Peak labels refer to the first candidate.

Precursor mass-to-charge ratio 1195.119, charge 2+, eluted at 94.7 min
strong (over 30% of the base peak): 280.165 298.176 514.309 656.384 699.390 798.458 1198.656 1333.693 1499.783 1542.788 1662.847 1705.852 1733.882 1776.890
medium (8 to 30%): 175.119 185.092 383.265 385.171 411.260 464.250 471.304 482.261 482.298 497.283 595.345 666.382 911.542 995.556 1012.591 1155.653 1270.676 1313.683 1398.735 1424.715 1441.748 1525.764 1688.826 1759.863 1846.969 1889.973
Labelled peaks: y1 (175.119), y4 (514.309), y6 (699.390), y7 (798.458), y8 (911.542), y9 (1012.591), y11 (1198.656), y12 (1313.683), y13 (1441.748), y14 (1542.788), y15 (1705.852), y16 (1776.890), y17 (1889.973), y4-NH3 (497.283), y9-NH3 (995.556), y13-NH3 (1424.715), y14-NH3 (1525.764), y15-NH3 (1688.826), y16-NH3 (1759.863), b2-H2O (185.092), b5-H2O (482.261), b6-H2O (595.345), b7-H2O (666.382), internal-PSI-H2O (280.165), internal-PSI (298.176), internal-PSII (411.260), internal-PSIIA (482.298)
Putative peptide: TTPSIIAYTQDGETLVGQPAK(+43.01)R [0.85]; alternatively other [0.15]
Elemental formula: C103H169N29O36
Calculated mass: 2388.2285 Da
Measured neutral mass: 2388.223 Da
Order not shown by the fragments: T1-I5, G12-E13, G17-Q18, P19-K21

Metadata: enzyme=trypsin. Instrument: Q Exactive HF; fragmentation: HCD.